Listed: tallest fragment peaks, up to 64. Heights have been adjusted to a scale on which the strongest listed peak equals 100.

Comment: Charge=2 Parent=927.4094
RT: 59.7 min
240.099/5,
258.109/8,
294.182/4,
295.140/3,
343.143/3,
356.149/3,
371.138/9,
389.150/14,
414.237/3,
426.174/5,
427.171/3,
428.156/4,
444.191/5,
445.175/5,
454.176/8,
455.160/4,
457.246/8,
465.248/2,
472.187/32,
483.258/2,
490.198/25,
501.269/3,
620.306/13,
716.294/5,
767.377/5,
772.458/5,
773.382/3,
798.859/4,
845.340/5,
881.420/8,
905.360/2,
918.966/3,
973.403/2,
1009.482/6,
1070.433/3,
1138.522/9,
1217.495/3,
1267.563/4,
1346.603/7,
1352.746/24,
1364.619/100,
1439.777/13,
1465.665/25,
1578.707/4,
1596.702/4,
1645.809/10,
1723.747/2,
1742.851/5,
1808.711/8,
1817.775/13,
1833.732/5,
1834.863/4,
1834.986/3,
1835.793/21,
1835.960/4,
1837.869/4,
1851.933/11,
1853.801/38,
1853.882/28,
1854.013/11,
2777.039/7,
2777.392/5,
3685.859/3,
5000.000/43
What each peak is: 240.099 (b2-H2O), 258.109 (b2), 294.182 (y2), 356.149 (internal PEE), 371.138 (b3-H2O), 389.150 (b3), 457.246 (y3), 472.187 (b4-H2O), 490.198 (b4), 620.306 (y4), 716.294 (b6), 767.377 (y5), 798.859 (y12 2+), 845.340 (b7), 881.420 (y6), 973.403 (b8), 1009.482 (y7), 1138.522 (y8), 1267.563 (y9), 1346.603 (y10-H2O), 1364.619 (y10), 1465.665 (y11), 1578.707 (y12-H2O), 1596.702 (y12), 1853.801 (prec)
Plausible peptides:
- EQMTPEEQNFYYFK: 0.99
Theoretical neutral mass: 1852.7978 Da; Share of listed intensity explained: 54%; Backbone bonds with an ion: 11 of 13; Source protein: EF-hand domain-containing protein (BJG266_LOCUS18413, A0A815XJS9); Protein positions: 67-80; Neutral mass: 1852.804 Da; Order taken from the database: E1-Q2, F13-K14

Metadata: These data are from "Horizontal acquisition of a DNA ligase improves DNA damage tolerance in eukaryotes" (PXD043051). Taxonomy: Adineta vaga. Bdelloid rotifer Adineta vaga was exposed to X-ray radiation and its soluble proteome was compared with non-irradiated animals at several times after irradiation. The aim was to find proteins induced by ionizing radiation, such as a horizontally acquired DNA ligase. Experimental condition: material: whole animal soluble protein extract. Protein digestion was performed with trypsin. Instrument | timsTOF Pro.